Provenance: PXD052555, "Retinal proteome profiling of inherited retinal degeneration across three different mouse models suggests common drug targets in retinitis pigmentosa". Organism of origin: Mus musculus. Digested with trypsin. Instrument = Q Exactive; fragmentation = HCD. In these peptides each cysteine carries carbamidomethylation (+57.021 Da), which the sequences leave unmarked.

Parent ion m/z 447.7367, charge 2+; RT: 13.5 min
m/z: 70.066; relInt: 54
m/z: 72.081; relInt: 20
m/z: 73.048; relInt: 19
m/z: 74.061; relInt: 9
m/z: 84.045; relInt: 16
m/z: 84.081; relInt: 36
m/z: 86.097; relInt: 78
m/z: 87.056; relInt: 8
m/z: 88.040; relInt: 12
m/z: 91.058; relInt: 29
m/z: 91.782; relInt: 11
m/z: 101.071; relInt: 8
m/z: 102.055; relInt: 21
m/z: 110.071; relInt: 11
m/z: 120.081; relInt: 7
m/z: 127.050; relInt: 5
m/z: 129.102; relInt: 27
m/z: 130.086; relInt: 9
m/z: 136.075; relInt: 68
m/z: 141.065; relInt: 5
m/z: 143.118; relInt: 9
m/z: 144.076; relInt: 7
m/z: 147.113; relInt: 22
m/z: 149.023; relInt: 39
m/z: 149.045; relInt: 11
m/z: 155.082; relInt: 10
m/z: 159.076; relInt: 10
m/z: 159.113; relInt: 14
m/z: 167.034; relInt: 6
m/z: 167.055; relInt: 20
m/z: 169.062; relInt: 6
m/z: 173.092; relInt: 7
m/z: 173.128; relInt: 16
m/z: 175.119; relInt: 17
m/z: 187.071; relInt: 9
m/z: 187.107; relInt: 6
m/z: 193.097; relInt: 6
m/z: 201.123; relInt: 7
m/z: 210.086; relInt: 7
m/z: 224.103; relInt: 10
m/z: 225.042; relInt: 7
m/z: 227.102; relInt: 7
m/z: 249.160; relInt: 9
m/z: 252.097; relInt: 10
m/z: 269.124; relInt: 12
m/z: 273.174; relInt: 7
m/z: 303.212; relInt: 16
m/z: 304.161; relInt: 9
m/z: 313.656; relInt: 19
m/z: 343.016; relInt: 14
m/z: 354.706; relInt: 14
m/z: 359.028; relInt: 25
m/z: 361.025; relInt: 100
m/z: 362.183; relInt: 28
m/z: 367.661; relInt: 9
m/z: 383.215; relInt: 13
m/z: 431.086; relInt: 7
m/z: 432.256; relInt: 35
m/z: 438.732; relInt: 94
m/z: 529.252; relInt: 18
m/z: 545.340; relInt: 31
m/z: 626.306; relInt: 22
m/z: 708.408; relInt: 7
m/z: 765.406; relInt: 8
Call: EGYIERK [confident]
Elemental formula: C39H63N11O13 | Precursor error: -2.0 ppm | Intensity explained: 43% | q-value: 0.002 | Source protein: Craniofacial development protein 1 (Cfdp1, O88271) | Protein positions: 265-271 | Protein's organism: Mus musculus | Residues whose order the peaks leave open: none
Identified fragments:
ion	m/z
parent-H2O++	438.732
immonium L/I	86.097
immonium Y	136.075
immonium K-NH3	84.081
y3	432.256
y4	545.340
y1-H2O	129.102
y1	147.113
a1	102.055
y2	303.212
immonium E-H2O	84.045
y5++	354.706
y6++	383.215
a2	159.076
y1-NH3	130.086
b2	187.071
y4++	273.174
y5	708.408
b2-H2O	169.062